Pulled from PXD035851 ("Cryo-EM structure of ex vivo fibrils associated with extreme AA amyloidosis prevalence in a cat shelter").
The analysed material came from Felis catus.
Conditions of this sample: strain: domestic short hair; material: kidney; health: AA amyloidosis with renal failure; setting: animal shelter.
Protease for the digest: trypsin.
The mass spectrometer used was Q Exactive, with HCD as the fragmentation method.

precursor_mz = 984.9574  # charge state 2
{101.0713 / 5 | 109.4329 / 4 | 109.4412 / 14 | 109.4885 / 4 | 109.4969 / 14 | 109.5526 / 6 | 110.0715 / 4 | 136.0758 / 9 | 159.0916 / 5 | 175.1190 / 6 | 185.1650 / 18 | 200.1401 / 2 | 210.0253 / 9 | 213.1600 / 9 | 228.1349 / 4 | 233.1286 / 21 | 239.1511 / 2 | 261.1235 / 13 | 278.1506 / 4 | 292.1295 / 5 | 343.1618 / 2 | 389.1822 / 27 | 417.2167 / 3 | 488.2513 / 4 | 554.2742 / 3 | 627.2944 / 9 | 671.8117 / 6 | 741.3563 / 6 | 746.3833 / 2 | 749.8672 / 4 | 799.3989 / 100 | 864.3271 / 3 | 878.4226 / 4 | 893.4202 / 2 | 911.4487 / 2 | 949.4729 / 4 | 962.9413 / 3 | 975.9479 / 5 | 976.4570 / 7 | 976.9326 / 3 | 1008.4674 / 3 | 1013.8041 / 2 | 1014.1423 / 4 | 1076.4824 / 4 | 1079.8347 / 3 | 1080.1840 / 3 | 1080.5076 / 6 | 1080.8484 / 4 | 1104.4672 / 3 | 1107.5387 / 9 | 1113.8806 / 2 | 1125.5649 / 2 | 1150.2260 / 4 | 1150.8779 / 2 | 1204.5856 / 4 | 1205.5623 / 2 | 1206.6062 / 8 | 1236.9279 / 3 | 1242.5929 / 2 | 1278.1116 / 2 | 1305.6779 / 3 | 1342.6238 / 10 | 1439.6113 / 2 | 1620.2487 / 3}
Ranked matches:
- C(+39.99)IDVRPGYC(+57.02)YTALANGR, 0.40
- anything else, 0.60
What each peak is: 175.1190 -> y1+; 417.2167 -> y4+; 1342.6238 -> y12+; 671.8117 -> y12++; 749.8672 -> y13++; 799.3989 -> y14++; 627.2944 -> b5+; 1104.4672 -> b9+; 1439.6113 -> b12+; 1008.4674 -> y9-NH3+; 741.3563 -> y13-NH3++; 975.9479 -> p-H2O++; 976.4570 -> p-NH3++; 136.0758 -> Y immonium